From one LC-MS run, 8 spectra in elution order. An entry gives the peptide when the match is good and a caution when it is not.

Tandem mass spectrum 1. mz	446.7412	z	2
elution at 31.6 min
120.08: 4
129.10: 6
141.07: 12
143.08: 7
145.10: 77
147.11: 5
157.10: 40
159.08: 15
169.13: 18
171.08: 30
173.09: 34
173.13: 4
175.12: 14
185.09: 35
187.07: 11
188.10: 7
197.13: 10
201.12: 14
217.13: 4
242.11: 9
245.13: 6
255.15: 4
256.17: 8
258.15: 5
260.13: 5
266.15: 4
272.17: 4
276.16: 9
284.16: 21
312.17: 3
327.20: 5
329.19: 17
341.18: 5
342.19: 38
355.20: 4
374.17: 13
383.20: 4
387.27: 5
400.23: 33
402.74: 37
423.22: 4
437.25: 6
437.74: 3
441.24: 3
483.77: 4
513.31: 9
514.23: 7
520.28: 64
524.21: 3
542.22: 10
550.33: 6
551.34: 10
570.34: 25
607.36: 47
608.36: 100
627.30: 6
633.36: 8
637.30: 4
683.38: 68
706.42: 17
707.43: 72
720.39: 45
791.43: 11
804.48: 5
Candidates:
#1 TASLPFEK - 0.99
Elemental formula: C41H65N9O13; Error: -2.6 ppm; Stretches of unproven order: none
Peaks accounted for:
120.08: 4 <Imm-F>
129.10: 6 <y1-H2O>
141.07: 12 <n/a>
143.08: 7 <n/a>
145.10: 77 <a2>
147.11: 5 <y1>
157.10: 40 <n/a>
159.08: 15 <n/a>
169.13: 18 <n/a>
171.08: 30 <n/a>
173.09: 34 <b2>
173.13: 4 <n/a>
175.12: 14 <n/a>
185.09: 35 <n/a>
187.07: 11 <n/a>
188.10: 7 <n/a>
197.13: 10 <n/a>
201.12: 14 <n/a>
217.13: 4 <n/a>
242.11: 9 <b3-H2O>
245.13: 6 <n/a>
255.15: 4 <n/a>
256.17: 8 <n/a>
258.15: 5 <y2-H2O>
260.13: 5 <b3>
266.15: 4 <n/a>
272.17: 4 <n/a>
276.16: 9 <y2>
284.16: 21 <n/a>
312.17: 3 <n/a>
327.20: 5 <n/a>
329.19: 17 <n/a>
341.18: 5 <n/a>
342.19: 38 <n/a>
355.20: 4 <b4-H2O>
374.17: 13 <PFE internal>
383.20: 4 <n/a>
387.27: 5 <n/a>
400.23: 33 <n/a>
402.74: 37 <n/a>
423.22: 4 <y3>
437.25: 6 <n/a>
437.74: 3 <parent-H2O++>
441.24: 3 <n/a>
483.77: 4 <n/a>
513.31: 9 <n/a>
514.23: 7 <n/a>
520.28: 64 <y4>
524.21: 3 <n/a>
542.22: 10 <n/a>
550.33: 6 <n/a>
551.34: 10 <n/a>
570.34: 25 <n/a>
607.36: 47 <n/a>
608.36: 100 <n/a>
627.30: 6 <n/a>
633.36: 8 <y5>
637.30: 4 <n/a>
683.38: 68 <n/a>
706.42: 17 <n/a>
707.43: 72 <n/a>
720.39: 45 <y6>
791.43: 11 <y7>
804.48: 5 <n/a>

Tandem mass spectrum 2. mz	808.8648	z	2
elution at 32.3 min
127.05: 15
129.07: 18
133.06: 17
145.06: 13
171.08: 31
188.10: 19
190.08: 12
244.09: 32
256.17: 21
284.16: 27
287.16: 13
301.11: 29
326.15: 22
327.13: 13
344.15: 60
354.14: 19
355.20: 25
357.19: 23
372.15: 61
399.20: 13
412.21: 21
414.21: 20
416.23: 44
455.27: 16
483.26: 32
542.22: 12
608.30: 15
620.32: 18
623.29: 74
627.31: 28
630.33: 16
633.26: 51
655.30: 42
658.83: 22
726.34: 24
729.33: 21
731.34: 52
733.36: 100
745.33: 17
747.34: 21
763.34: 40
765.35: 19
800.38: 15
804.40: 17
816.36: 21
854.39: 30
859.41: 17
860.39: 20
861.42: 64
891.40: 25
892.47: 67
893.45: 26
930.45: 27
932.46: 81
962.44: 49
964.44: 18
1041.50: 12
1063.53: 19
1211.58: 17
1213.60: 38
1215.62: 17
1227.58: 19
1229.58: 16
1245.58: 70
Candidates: no reliable match

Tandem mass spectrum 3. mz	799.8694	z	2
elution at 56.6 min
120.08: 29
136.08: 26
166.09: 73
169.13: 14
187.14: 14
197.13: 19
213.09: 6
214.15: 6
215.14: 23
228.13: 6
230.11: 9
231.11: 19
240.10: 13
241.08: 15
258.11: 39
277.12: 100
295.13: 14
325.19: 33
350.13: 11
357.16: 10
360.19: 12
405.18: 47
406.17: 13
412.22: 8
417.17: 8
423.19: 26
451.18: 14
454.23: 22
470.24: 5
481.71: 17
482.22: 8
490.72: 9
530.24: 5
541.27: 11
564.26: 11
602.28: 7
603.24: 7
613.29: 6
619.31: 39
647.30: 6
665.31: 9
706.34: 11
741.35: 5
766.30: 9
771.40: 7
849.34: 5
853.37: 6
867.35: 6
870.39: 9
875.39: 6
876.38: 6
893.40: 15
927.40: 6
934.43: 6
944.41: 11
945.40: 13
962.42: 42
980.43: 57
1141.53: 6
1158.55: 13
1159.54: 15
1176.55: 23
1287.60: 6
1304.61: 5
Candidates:
#1 ITYGETGGNSPVQEF - 0.99
Elemental formula: C70H103N17O26; Error: -1.1 ppm; Stretches of unproven order: I1-T2, Y3-E5, G7-N9, P11-V12
Peaks accounted for:
120.08: 29 <Imm-F>
136.08: 26 <Imm-Y>
166.09: 73 <y1>
169.13: 14 <n/a>
187.14: 14 <a2>
197.13: 19 <b2-H2O>
213.09: 6 <n/a>
214.15: 6 <n/a>
215.14: 23 <b2>
228.13: 6 <VQ internal>
230.11: 9 <QE-CO internal>
231.11: 19 <n/a>
240.10: 13 <QE-H2O internal>
241.08: 15 <n/a>
258.11: 39 <QE internal>
277.12: 100 <y2-H2O>
295.13: 14 <y2>
325.19: 33 <PVQ internal>
350.13: 11 <YGE internal>
357.16: 10 <n/a>
360.19: 12 <b3-H2O>
405.18: 47 <y3-H2O>
406.17: 13 <n/a>
412.22: 8 <SPVQ internal>
417.17: 8 <n/a>
423.19: 26 <y3>
451.18: 14 <TYGE internal>
454.23: 22 <PVQE internal>
470.24: 5 <n/a>
481.71: 17 <n/a>
482.22: 8 <n/a>
490.72: 9 <n/a>
530.24: 5 <n/a>
541.27: 11 <n/a>
564.26: 11 <b5>
602.28: 7 <y5-NH3>
603.24: 7 <n/a>
613.29: 6 <n/a>
619.31: 39 <y5>
647.30: 6 <b6-H2O>
665.31: 9 <b6>
706.34: 11 <y6>
741.35: 5 <n/a>
766.30: 9 <n/a>
771.40: 7 <n/a>
849.34: 5 <n/a>
853.37: 6 <n/a>
867.35: 6 <n/a>
870.39: 9 <n/a>
875.39: 6 <b9-H2O>
876.38: 6 <b9-NH3>
893.40: 15 <b9>
927.40: 6 <n/a>
934.43: 6 <y9>
944.41: 11 <n/a>
945.40: 13 <n/a>
962.42: 42 <b10-H2O>
980.43: 57 <b10>
1141.53: 6 <n/a>
1158.55: 13 <b12-H2O>
1159.54: 15 <b12-H2O 13C>
1176.55: 23 <b12>
1287.60: 6 <b13-NH3>
1304.61: 5 <b13>

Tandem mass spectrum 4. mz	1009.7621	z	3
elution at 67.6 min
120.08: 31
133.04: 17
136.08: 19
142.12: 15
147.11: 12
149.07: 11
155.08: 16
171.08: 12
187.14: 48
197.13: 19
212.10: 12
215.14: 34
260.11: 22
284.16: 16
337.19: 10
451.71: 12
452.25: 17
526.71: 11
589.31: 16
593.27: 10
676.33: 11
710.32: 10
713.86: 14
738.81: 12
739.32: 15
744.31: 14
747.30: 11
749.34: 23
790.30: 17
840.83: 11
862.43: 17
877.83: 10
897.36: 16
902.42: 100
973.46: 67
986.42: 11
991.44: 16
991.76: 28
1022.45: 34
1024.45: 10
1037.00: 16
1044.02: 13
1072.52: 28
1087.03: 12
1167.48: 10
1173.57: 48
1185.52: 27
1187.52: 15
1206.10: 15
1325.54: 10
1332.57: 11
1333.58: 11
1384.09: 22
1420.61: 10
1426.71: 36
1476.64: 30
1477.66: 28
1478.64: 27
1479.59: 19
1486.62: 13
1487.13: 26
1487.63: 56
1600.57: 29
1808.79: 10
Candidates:
#1 MQC(+57.02)C(+57.02)C(+57.02)DVGRC(+57.02)WSPGVTVAPEMC(+57.02)PIR via the M+1 peak - 0.90
Elemental formula: C122H196N38O38S7; Stretches of unproven order: M1-Q2, C3-V7, G8-S12, P13-G14, P19-E20, M21-R25
Peaks accounted for:
120.08: 31 <n/a>
133.04: 17 <Imm-C(cam)>
136.08: 19 <n/a>
142.12: 15 <n/a>
147.11: 12 <n/a>
149.07: 11 <n/a>
155.08: 16 <n/a>
171.08: 12 <n/a>
187.14: 48 <n/a>
197.13: 19 <n/a>
212.10: 12 <n/a>
215.14: 34 <n/a>
260.11: 22 <b2>
284.16: 16 <n/a>
337.19: 10 <n/a>
451.71: 12 <y7++>
452.25: 17 <n/a>
526.71: 11 <n/a>
589.31: 16 <n/a>
593.27: 10 <n/a>
676.33: 11 <y5>
710.32: 10 <n/a>
713.86: 14 <y13++>
738.81: 12 <n/a>
739.32: 15 <n/a>
744.31: 14 <n/a>
747.30: 11 <n/a>
749.34: 23 <n/a>
790.30: 17 <n/a>
840.83: 11 <n/a>
862.43: 17 <n/a>
877.83: 10 <b14++>
897.36: 16 <n/a>
902.42: 100 <y7>
973.46: 67 <y8>
986.42: 11 <n/a>
991.44: 16 <n/a>
991.76: 28 <n/a>
1022.45: 34 <n/a>
1024.45: 10 <n/a>
1037.00: 16 <y18++>
1044.02: 13 <n/a>
1072.52: 28 <y9>
1087.03: 12 <n/a>
1167.48: 10 <b20-NH3++>
1173.57: 48 <y10>
1185.52: 27 <n/a>
1187.52: 15 <n/a>
1206.10: 15 <n/a>
1325.54: 10 <n/a>
1332.57: 11 <n/a>
1333.58: 11 <n/a>
1384.09: 22 <y23++>
1420.61: 10 <n/a>
1426.71: 36 <y13>
1476.64: 30 <n/a>
1477.66: 28 <n/a>
1478.64: 27 <n/a>
1479.59: 19 <n/a>
1486.62: 13 <n/a>
1487.13: 26 <n/a>
1487.63: 56 <n/a>
1600.57: 29 <b12>
1808.79: 10 <n/a>

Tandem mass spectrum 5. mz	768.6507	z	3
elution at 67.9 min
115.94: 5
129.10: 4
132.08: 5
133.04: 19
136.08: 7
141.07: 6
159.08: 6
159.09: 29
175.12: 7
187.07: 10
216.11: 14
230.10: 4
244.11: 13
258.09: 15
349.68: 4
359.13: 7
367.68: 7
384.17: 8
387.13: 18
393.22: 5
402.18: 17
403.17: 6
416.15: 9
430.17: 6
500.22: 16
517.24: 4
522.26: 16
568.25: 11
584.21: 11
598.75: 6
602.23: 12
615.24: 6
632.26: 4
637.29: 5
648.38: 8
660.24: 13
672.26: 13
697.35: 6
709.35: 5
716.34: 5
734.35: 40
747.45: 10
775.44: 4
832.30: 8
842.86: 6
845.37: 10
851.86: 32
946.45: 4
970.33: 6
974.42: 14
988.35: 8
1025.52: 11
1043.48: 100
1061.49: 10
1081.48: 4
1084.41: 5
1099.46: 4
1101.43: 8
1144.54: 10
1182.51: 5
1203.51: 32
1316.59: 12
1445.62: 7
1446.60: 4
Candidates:
#1 GEGWGDPC(+57.02)ELC(+57.02)PTE(-18.01)PDEAFR - 0.50
#2 GEGWGDPC(+57.02)ELC(+57.02)PT(-18.01)EPDEAFR - 0.35
Peaks accounted for, taking the likeliest candidate:
115.94: 5 <n/a>
129.10: 4 <n/a>
132.08: 5 <n/a>
133.04: 19 <Imm-C(cam)>
136.08: 7 <n/a>
141.07: 6 <n/a>
159.08: 6 <a2>
159.09: 29 <Imm-W>
175.12: 7 <y1>
187.07: 10 <b2>
216.11: 14 <GW-CO internal>
230.10: 4 <PC(+57.02)-CO internal>
244.11: 13 <GW internal>
258.09: 15 <PC(+57.02) internal>
349.68: 4 <n/a>
359.13: 7 <WGD internal>
367.68: 7 <y6++>
384.17: 8 <n/a>
387.13: 18 <PC(+57.02)E internal>
393.22: 5 <y3>
402.18: 17 <a4>
403.17: 6 <n/a>
416.15: 9 <GWGD internal>
430.17: 6 <b4>
500.22: 16 <n/a>
517.24: 4 <n/a>
522.26: 16 <y4>
568.25: 11 <n/a>
584.21: 11 <b6-H2O>
598.75: 6 <n/a>
602.23: 12 <b6>
615.24: 6 <n/a>
632.26: 4 <n/a>
637.29: 5 <y5>
648.38: 8 <n/a>
660.24: 13 <PC(+57.02)ELC(+57.02) internal>
672.26: 13 <n/a>
697.35: 6 <n/a>
709.35: 5 <n/a>
716.34: 5 <y6-H2O>
734.35: 40 <y6>
747.45: 10 <n/a>
775.44: 4 <n/a>
832.30: 8 <n/a>
842.86: 6 <y14-H2O++>
845.37: 10 <y7>
851.86: 32 <y14++>
946.45: 4 <n/a>
970.33: 6 <b9-H2O>
974.42: 14 <n/a>
988.35: 8 <b9>
1025.52: 11 <n/a>
1043.48: 100 <y9>
1061.49: 10 <n/a>
1081.48: 4 <n/a>
1084.41: 5 <n/a>
1099.46: 4 <n/a>
1101.43: 8 <b10>
1144.54: 10 <n/a>
1182.51: 5 <n/a>
1203.51: 32 <y10>
1316.59: 12 <y11>
1445.62: 7 <y12>
1446.60: 4 <n/a>

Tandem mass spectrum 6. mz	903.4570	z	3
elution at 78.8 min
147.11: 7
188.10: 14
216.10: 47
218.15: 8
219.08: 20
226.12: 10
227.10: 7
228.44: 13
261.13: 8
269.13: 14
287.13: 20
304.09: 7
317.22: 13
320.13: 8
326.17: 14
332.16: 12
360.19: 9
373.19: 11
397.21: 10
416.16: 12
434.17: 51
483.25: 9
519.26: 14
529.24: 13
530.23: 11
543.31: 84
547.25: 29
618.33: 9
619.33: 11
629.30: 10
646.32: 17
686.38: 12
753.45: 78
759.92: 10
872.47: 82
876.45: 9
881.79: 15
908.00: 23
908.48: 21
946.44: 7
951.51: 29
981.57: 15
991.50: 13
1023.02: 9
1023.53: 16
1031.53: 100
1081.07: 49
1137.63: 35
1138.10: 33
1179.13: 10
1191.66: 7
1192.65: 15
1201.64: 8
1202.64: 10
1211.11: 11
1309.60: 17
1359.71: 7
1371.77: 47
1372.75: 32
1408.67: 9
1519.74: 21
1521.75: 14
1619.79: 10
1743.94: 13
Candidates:
#1 NTAM(+15.99)LVC(+57.02)SAPQFPHGVIDPIPEVAK via the M+1 peak - 0.99
Elemental formula: C120H191N31O36S2; Stretches of unproven order: N1-T2, P10-Q11, P13-H14, G15-V16, I17-D18, P19-I20, P21-E22
Peaks accounted for:
147.11: 7 <y1>
188.10: 14 <a2>
216.10: 47 <b2>
218.15: 8 <y2>
219.08: 20 <AM(+15.99) internal>
226.12: 10 <PQ internal>
227.10: 7 <PE internal>
228.44: 13 <n/a>
261.13: 8 <M(+15.99)L internal>
269.13: 14 <b3-H2O>
287.13: 20 <b3>
304.09: 7 <n/a>
317.22: 13 <y3>
320.13: 8 <TAM(+15.99) internal>
326.17: 14 <IDP internal>
332.16: 12 <AM(+15.99)L internal>
360.19: 9 <M(+15.99)LV internal>
373.19: 11 <LVC(+57.02) internal>
397.21: 10 <PEVA internal>
416.16: 12 <b4-H2O>
434.17: 51 <b4>
483.25: 9 <b5-CH4SO>
519.26: 14 <a5>
529.24: 13 <b5-H2O>
530.23: 11 <b5-NH3>
543.31: 84 <y5>
547.25: 29 <b5>
618.33: 9 <a6>
619.33: 11 <a6 13C>
629.30: 10 <b6-NH3>
646.32: 17 <b6>
686.38: 12 <y13++>
753.45: 78 <y7>
759.92: 10 <y14++>
872.47: 82 <y16++>
876.45: 9 <n/a>
881.79: 15 <parent-CH4SO+++>
908.00: 23 <y17++>
908.48: 21 <n/a>
946.44: 7 <n/a>
951.51: 29 <y18++>
981.57: 15 <y9>
991.50: 13 <n/a>
1023.02: 9 <y19-NH3++>
1023.53: 16 <y19-NH3++ 13C>
1031.53: 100 <y19++>
1081.07: 49 <y20++>
1137.63: 35 <y11>
1138.10: 33 <n/a>
1179.13: 10 <n/a>
1191.66: 7 <n/a>
1192.65: 15 <n/a>
1201.64: 8 <n/a>
1202.64: 10 <n/a>
1211.11: 11 <y22++>
1309.60: 17 <n/a>
1359.71: 7 <n/a>
1371.77: 47 <y13>
1372.75: 32 <n/a>
1408.67: 9 <n/a>
1519.74: 21 <n/a>
1521.75: 14 <n/a>
1619.79: 10 <n/a>
1743.94: 13 <y16>

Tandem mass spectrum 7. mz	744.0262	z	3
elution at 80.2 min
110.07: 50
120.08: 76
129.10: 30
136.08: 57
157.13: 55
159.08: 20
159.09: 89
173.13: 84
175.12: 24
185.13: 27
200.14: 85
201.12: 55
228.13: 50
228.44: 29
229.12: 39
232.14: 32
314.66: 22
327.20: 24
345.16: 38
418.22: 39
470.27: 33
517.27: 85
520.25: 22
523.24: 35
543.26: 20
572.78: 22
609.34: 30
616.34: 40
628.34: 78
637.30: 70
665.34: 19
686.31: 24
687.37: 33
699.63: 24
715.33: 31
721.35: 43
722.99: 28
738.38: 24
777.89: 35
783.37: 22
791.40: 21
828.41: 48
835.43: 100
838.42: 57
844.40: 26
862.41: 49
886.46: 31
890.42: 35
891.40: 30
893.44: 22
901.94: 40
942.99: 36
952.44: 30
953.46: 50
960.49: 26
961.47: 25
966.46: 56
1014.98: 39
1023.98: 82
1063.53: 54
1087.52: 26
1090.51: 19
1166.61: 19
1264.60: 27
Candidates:
#1 SLDNIGYHYSLMPEFSSLR via the M+1 peak - 0.90
Elemental formula: C100H149N25O31S; Stretches of unproven order: S1-L2, D3-L11, F15-L18
Peaks accounted for:
110.07: 50 <Imm-H>
120.08: 76 <Imm-F>
129.10: 30 <n/a>
136.08: 57 <Imm-Y>
157.13: 55 <n/a>
159.08: 20 <n/a>
159.09: 89 <n/a>
173.13: 84 <a2>
175.12: 24 <y1>
185.13: 27 <n/a>
200.14: 85 <n/a>
201.12: 55 <b2>
228.13: 50 <n/a>
228.44: 29 <n/a>
229.12: 39 <n/a>
232.14: 32 <n/a>
314.66: 22 <n/a>
327.20: 24 <n/a>
345.16: 38 <n/a>
418.22: 39 <y7++>
470.27: 33 <n/a>
517.27: 85 <n/a>
520.25: 22 <n/a>
523.24: 35 <b9-H2O++>
543.26: 20 <n/a>
572.78: 22 <n/a>
609.34: 30 <y5>
616.34: 40 <n/a>
628.34: 78 <n/a>
637.30: 70 <n/a>
665.34: 19 <n/a>
686.31: 24 <n/a>
687.37: 33 <n/a>
699.63: 24 <n/a>
715.33: 31 <n/a>
721.35: 43 <y6-NH3>
722.99: 28 <n/a>
738.38: 24 <y6>
777.89: 35 <n/a>
783.37: 22 <n/a>
791.40: 21 <n/a>
828.41: 48 <n/a>
835.43: 100 <y7>
838.42: 57 <n/a>
844.40: 26 <n/a>
862.41: 49 <n/a>
886.46: 31 <n/a>
890.42: 35 <n/a>
891.40: 30 <n/a>
893.44: 22 <n/a>
901.94: 40 <n/a>
942.99: 36 <n/a>
952.44: 30 <n/a>
953.46: 50 <n/a>
960.49: 26 <n/a>
961.47: 25 <n/a>
966.46: 56 <y8>
1014.98: 39 <y17++>
1023.98: 82 <n/a>
1063.53: 54 <n/a>
1087.52: 26 <n/a>
1090.51: 19 <n/a>
1166.61: 19 <n/a>
1264.60: 27 <n/a>

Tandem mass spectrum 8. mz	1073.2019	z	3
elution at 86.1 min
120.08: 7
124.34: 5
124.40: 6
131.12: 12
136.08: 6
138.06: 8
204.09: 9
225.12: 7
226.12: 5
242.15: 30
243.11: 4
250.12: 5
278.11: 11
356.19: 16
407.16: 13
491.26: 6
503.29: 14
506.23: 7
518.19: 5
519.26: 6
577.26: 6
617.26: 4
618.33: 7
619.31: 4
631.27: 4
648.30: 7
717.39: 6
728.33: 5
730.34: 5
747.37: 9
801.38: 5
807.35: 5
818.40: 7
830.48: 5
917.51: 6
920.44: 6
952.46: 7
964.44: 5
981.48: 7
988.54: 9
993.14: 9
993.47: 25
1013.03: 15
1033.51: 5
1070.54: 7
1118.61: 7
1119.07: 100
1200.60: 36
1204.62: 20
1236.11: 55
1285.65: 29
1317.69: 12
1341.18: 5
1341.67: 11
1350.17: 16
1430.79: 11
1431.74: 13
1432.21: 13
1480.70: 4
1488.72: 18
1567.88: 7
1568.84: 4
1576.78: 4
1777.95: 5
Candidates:
#1 LQNYEVAYPDC(+57.02)SPIHLISEASLVDLNTR - 0.99
Elemental formula: C141H221N37O47S; Error: +2.4 ppm; Stretches of unproven order: L1-Q2, C11-S12, P13-H15, S18-E19, L25-R28
Peaks accounted for:
120.08: 7 <n/a>
124.34: 5 <n/a>
124.40: 6 <n/a>
131.12: 12 <n/a>
136.08: 6 <Imm-Y>
138.06: 8 <n/a>
204.09: 9 <n/a>
225.12: 7 <b2-NH3>
226.12: 5 <n/a>
242.15: 30 <b2>
243.11: 4 <QN internal>
250.12: 5 <NY-CO internal>
278.11: 11 <NY internal>
356.19: 16 <b3>
407.16: 13 <NYE internal>
491.26: 6 <a4>
503.29: 14 <y4>
506.23: 7 <NYEV internal>
518.19: 5 <n/a>
519.26: 6 <b4>
577.26: 6 <n/a>
617.26: 4 <n/a>
618.33: 7 <y5>
619.31: 4 <n/a>
631.27: 4 <b5-NH3>
648.30: 7 <b5>
717.39: 6 <y6>
728.33: 5 <n/a>
730.34: 5 <b6-NH3>
747.37: 9 <b6>
801.38: 5 <b7-NH3>
807.35: 5 <n/a>
818.40: 7 <b7>
830.48: 5 <y7>
917.51: 6 <y8>
920.44: 6 <n/a>
952.46: 7 <n/a>
964.44: 5 <b8-NH3>
981.48: 7 <b8>
988.54: 9 <y9>
993.14: 9 <n/a>
993.47: 25 <n/a>
1013.03: 15 <y18++>
1033.51: 5 <n/a>
1070.54: 7 <y19++>
1118.61: 7 <n/a>
1119.07: 100 <y20++>
1200.60: 36 <y21++>
1204.62: 20 <y11>
1236.11: 55 <y22++>
1285.65: 29 <y23++>
1317.69: 12 <y12>
1341.18: 5 <y24-H2O++>
1341.67: 11 <y24-NH3++>
1350.17: 16 <y24++>
1430.79: 11 <y13>
1431.74: 13 <n/a>
1432.21: 13 <n/a>
1480.70: 4 <n/a>
1488.72: 18 <y26++>
1567.88: 7 <n/a>
1568.84: 4 <n/a>
1576.78: 4 <n/a>
1777.95: 5 <y16>

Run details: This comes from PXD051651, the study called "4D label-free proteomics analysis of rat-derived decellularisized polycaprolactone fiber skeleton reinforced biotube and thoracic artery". This one is from Rattus norvegicus. The sample: material: decellularized polycaprolactone fiber reinforced biotube. The digestion used trypsin. Run on Orbitrap Fusion, fragmented with HCD.